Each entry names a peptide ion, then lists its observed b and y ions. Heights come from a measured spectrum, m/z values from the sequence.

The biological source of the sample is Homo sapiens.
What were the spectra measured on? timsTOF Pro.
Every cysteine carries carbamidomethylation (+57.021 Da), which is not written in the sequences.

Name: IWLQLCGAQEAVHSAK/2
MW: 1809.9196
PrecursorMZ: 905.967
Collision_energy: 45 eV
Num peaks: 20
218.150 234 y2
300.171 999 b2
305.182 531 y3
413.255 808 b3
442.241 276 y4
541.309 617 y5
541.313 819 b4
612.346 680 y6
654.397 691 b5
741.389 808 y7
869.448 648 y8
871.449 106 b7
940.485 128 y9
942.487 117 b8
997.506 861 y10
1157.537 765 y11
1270.621 436 y12
1270.625 234 b11
1398.679 755 y13
1511.764 414 y14

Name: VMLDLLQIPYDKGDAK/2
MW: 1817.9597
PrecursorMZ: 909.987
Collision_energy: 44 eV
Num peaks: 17
218.150 450 y2
231.116 540 b2
344.200 639 b3
390.198 432 y4
459.227 369 b4
518.293 207 y5
572.311 387 b5
633.320 198 y6
685.395 522 b6
813.454 414 b7
893.436 693 y8
926.538 378 b8
1006.520 999 y9
1134.579 315 y10
1247.663 378 y11
1360.747 117 y12
1475.774 90 y13

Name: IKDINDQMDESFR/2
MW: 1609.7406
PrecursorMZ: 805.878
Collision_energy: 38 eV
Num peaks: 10
242.186 407 b2
357.213 999 b3
409.219 444 y3
538.262 518 y4
653.289 204 y5
699.367 204 b6
912.388 647 y7
1027.415 462 y8
1141.458 906 y9
1254.542 481 y10

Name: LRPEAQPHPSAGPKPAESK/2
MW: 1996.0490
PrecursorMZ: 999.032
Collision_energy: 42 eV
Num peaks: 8
270.192 999 b2
496.288 687 b4
531.277 275 y5
695.383 287 b6
756.425 287 y7
929.495 250 b8
1068.568 125 y11
1302.680 125 y13

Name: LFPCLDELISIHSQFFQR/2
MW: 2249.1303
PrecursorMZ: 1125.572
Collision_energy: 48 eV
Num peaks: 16
261.160 999 b2
450.246 698 y3
518.243 793 b4
597.314 824 y4
631.327 444 b5
725.373 698 y5
746.354 523 b6
812.405 159 y6
875.397 159 b7
949.464 428 y7
988.481 349 b8
1062.548 365 y8
1101.565 365 b9
1149.580 666 y9
1504.791 380 y12
1525.772 349 b13

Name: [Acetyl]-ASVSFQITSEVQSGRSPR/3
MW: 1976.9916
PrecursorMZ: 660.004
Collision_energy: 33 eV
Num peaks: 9
300.155 274 b3
359.204 758 y3
443.746 900 y8²⁺
602.307 417 y11²⁺
662.314 999 b6
775.398 362 b7
810.405 922 b15²⁺
839.929 593 y15²⁺
932.979 329 y17²⁺

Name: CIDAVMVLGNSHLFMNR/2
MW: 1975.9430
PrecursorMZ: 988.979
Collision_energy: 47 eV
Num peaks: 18
274.122 437 b2
289.162 843 y2
389.149 780 b3
420.202 999 y3
460.186 921 b4
559.254 749 b5
567.271 406 y4
680.355 172 y5
690.295 796 b6
789.363 983 b7
817.414 421 y6
902.447 609 b8
1018.489 328 y8
1073.512 968 b10
1075.510 843 y9
1188.594 671 y10
1418.703 156 y12
1588.809 156 y14

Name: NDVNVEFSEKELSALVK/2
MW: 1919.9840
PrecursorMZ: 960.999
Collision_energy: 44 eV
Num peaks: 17
230.077 786 b2
246.181 234 y2
329.146 584 b3
359.265 648 y3
430.302 691 y4
443.188 531 b4
517.334 999 y5
542.257 425 b5
671.299 510 b6
759.461 393 y7
818.368 234 b7
887.556 117 y8
905.400 234 b8
1016.599 298 y9
1103.631 106 y10
1379.742 489 y12
1675.817 117 b15

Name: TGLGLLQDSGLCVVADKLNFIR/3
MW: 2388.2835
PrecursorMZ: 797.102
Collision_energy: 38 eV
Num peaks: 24
272.160 415 b3
288.203 300 y2
329.182 446 b4
442.266 346 b5
538.317 584 y9²⁺
549.314 161 y4
555.350 430 b6
662.398 415 y5
724.408 115 y12²⁺
752.919 392 y13²⁺
790.493 200 y6
796.435 715 y14²⁺
798.436 507 b8
853.948 415 y15²⁺
885.468 192 b9
905.520 77 y7
917.978 200 y16²⁺
942.489 192 b10
974.520 999 y17²⁺
976.557 254 y8
1031.062 484 y18²⁺
1059.572 307 y19²⁺
1075.626 223 y9
1334.725 415 y11

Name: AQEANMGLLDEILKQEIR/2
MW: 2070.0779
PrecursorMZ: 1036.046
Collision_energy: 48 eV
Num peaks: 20
288.203 623 y2
329.146 311 b3
400.183 584 b4
417.246 402 y3
514.226 337 b5
545.304 999 y4
645.266 558 b6
673.399 130 y5
702.288 623 b7
786.483 597 y6
815.372 597 b8
899.567 298 y7
1028.610 610 y8
1043.483 260 b10
1143.637 649 y9
1172.525 285 b11
1256.721 389 y10
1369.805 337 y11
1426.826 532 y12
1654.847 143 b15

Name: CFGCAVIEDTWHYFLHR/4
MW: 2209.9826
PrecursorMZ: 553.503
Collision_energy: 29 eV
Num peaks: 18
308.106 456 b2
312.178 743 y2
365.128 488 b3
425.262 80 y3
436.730 823 y6²⁺
525.158 583 b4
529.770 360 y7²⁺
572.330 512 y4
580.293 623 y8²⁺
596.196 999 b5
637.807 344 y9²⁺
695.264 352 b6
702.328 368 y10²⁺
735.394 559 y5
758.870 400 y11²⁺
872.453 743 y6
1058.532 488 y7
1274.607 288 y9

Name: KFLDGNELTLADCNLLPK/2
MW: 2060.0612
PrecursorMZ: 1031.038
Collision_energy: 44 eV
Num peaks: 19
244.166 396 y2
357.250 999 y3
389.255 475 b3
470.334 564 y4
504.282 218 b4
561.303 99 b5
584.377 475 y5
675.346 99 b6
744.407 139 y6
804.389 890 b7
859.434 129 y7
917.473 336 b8
930.471 109 y8
1018.520 237 b9
1131.604 208 b10
1144.603 237 y10
1317.668 139 b12
1500.773 396 y13
1557.794 504 y14

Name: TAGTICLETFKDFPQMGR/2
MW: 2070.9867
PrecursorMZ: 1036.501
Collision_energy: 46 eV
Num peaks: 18
232.140 799 y2
331.161 999 b4
363.181 666 y3
491.239 649 y4
588.292 866 y5
604.276 999 b6
717.360 533 b7
735.361 966 y6
846.403 183 b8
850.388 649 y7
947.450 766 b9
978.483 716 y8
1094.519 816 b10
1125.551 166 y9
1222.614 350 b11
1226.599 849 y10
1337.641 466 b12
1484.709 666 b13

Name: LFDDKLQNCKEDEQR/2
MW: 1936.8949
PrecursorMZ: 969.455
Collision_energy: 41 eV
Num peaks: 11
303.178 232 y2
432.220 945 y3
491.214 803 b4
547.247 357 y4
619.309 178 b5
676.290 981 y5
732.393 999 b6
860.451 945 b7
1078.458 214 y8
1206.517 660 y9
1319.601 178 y10